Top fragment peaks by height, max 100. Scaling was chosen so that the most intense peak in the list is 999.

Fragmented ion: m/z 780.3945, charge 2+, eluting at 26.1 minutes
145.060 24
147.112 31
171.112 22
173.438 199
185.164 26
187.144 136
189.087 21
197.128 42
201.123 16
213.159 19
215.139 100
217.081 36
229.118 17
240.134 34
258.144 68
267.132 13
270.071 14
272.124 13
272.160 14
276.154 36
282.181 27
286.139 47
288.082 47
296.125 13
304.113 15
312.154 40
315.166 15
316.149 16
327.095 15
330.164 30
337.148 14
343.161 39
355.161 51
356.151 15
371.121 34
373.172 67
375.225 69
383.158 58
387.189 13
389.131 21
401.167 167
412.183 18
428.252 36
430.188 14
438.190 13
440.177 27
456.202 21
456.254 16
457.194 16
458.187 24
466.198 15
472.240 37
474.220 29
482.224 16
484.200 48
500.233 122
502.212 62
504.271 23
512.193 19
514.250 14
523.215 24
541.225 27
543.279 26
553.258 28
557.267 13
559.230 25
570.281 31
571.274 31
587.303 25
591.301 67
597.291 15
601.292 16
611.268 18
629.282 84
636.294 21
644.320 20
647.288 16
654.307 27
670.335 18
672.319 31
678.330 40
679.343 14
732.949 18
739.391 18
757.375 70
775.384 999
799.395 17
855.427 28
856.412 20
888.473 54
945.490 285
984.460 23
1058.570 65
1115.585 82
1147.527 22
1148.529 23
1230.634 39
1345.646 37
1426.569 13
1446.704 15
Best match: ITDN(+0.98)GIGIPSSEVEK 0.99
Elemental formula: C66H110N16O27; Theoretical neutral mass: 1558.7726 Da; Matched intensity: 68%; Backbone bonds with an ion: 14 of 14; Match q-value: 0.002; Neutral mass: 1558.774 Da
Assigned peaks: y1 (147.112), y2 (276.154), y3 (375.225), y4 (504.271), y5 (591.301), y6 (678.330), y7 (775.384), y8 (888.473), y9 (945.490), y10 (1058.570), y11 (1115.585), y12 (1230.634), y13 (1345.646), y14 (1446.704), b2 (215.139), b3 (330.164), b5 (502.212), b7 (672.319), y2-H2O (258.144), y7-H2O (757.375), b2-H2O (197.128), b3-H2O (312.154), b5-H2O (484.200), b6-H2O (597.291), b7-H2O (654.307), a2 (187.144), a5 (474.220), internal-GI (171.112), internal-TD-CO (189.087), internal-EV-CO (201.123), internal-TD (217.081), internal-EV (229.118), internal-PSS (272.124), internal-N(+0.98)GI (286.139), internal-DN(+0.98)G (288.082), internal-SSE (304.113), internal-SEV (316.149), internal-N(+0.98)GIG (343.161), internal-TDN(+0.98)G (389.131), internal-DN(+0.98)GI (401.167), internal-PSSEV (500.233), internal-PSSEVE (629.282)

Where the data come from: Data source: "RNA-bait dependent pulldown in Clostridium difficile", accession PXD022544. This one is from Clostridioides difficile 630. Sample conditions: strain: 630; material: cell lysate; extract: RNA-bait pull-down eluate (streptavidin beads). The proteins were cleaved with trypsin. Note that the data were acquired on Orbitrap Fusion with HCD fragmentation.